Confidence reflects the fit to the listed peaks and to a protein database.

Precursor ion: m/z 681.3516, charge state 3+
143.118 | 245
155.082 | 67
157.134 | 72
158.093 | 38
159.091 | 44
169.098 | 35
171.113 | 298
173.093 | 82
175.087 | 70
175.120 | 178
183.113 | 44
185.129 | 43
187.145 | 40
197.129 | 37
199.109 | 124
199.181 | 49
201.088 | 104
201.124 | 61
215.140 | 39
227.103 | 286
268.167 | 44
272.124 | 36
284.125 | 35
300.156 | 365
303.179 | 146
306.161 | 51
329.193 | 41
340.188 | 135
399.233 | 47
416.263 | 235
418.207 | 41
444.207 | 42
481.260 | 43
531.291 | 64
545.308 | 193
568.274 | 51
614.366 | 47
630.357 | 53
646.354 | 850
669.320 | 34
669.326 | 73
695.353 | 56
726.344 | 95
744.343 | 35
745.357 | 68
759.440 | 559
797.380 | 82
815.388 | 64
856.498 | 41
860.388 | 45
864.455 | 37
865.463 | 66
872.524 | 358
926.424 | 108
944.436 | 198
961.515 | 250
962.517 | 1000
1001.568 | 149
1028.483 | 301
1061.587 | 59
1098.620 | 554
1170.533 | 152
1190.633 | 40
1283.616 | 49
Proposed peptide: LGGTDAATGAEPELITELGAR
Certainty: 99%
Next best: n/a
Calculated monoisotopic mass: 2041.0328 Da; Precursor mass error: +0.1 ppm; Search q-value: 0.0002; From protein: Tyrocidine synthase 3 (tycC3, A0ABY3YY77); Residues: 776-796; Organism: Streptomyces rimosus; Observed mass: 2041.033 Da
Labelled peaks: 646.354 y6, 759.440 y7, 1098.620 y10, 300.156 internal ELG, 872.524 y8, 171.113 b2, 227.103 internal EP, 143.118 a2, 416.263 y4, 944.436 b11, 545.308 y5, 175.120 y1, 1170.533 b13, 1001.568 y9, 303.179 y3, 340.188 internal PEL, 199.109 internal EP-CO, 926.424 b11-H2O, 201.088 internal AE, 726.344 b9-H2O, 173.093 internal AT, 797.380 b10-H2O, 155.082 internal AT-H2O, 815.388 b10, 568.274 b7-H2O, 1283.616 b14, 399.233 y4-NH3, 444.207 b5, 187.145 internal IT-CO, 215.140 internal IT, 158.093 y1-NH3, 197.129 internal IT-H2O, 669.320 b8-H2O

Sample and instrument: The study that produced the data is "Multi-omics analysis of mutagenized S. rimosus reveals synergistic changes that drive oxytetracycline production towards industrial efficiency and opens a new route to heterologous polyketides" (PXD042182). This sample is of Streptomyces rimosus subsp. rimosus origin. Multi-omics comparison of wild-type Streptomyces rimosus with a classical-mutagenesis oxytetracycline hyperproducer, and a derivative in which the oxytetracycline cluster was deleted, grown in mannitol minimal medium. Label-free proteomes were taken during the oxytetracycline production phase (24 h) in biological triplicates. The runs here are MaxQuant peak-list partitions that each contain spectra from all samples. Sample conditions: material: cells. Enzyme used for proteolysis: trypsin. Tandem mass spectra were obtained on Q Exactive HF. The peak lists were processed by MaxQuant, which moves fragments of known charge to their 1+ m/z.